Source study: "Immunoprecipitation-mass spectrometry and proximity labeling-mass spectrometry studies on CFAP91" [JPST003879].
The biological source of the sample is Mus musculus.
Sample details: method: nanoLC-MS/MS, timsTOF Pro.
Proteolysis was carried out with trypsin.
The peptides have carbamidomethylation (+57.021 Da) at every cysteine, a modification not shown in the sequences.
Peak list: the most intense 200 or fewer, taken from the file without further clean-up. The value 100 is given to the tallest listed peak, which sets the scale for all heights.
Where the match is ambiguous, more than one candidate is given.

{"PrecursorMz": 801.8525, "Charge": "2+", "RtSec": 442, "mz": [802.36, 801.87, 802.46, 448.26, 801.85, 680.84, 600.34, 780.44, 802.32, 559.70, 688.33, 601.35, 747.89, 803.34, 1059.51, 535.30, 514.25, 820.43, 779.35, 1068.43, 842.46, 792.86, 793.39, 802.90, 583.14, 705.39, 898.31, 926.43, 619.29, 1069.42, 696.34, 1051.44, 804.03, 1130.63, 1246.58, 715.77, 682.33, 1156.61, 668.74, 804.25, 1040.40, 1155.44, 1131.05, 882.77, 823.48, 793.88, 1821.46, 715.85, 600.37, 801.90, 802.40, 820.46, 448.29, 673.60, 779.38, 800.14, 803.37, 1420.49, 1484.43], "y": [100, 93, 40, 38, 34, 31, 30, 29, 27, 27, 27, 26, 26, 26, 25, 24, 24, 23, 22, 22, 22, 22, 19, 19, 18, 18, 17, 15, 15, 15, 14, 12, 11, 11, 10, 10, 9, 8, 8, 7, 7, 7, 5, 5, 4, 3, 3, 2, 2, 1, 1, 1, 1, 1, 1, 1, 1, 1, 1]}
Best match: not identified
Observed mass: 1601.690 Da